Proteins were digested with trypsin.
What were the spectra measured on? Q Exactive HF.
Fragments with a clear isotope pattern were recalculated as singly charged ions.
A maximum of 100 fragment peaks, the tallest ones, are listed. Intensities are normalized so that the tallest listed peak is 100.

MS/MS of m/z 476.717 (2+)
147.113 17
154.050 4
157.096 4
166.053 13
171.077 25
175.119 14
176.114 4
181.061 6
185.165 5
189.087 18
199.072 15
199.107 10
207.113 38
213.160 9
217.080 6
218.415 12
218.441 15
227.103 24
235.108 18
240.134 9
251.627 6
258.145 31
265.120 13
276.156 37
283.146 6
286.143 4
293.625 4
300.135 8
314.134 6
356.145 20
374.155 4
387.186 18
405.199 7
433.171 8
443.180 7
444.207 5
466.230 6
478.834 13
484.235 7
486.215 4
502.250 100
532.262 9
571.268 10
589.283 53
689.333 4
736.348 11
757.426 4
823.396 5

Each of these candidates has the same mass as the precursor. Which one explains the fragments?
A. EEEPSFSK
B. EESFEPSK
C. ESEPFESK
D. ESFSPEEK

It's D: ESFSPEEK. The matched b and y ions number 2 for A, 2 for B, 5 for C and 9 for D.

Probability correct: 0.99
Explained peaks: y1 at 147.113, a2 at 189.087, b2-H2O at 199.072, internal-PE-CO at 199.107, internal-SF-CO at 207.113, b2 at 217.080, internal-PE at 227.103, internal-SF at 235.108, y4 2+ at 251.627, y2-H2O at 258.145, y2 at 276.156, y5-H2O 2+ at 286.143, internal-SPE at 314.134, internal-PEE at 356.145, y3-H2O at 387.186, y3 at 405.199, b4-H2O at 433.171, internal-SPEE at 443.180, y4-H2O at 484.235, y4 at 502.250, y5-H2O at 571.268, y5 at 589.283, y6 at 736.348, y7 at 823.396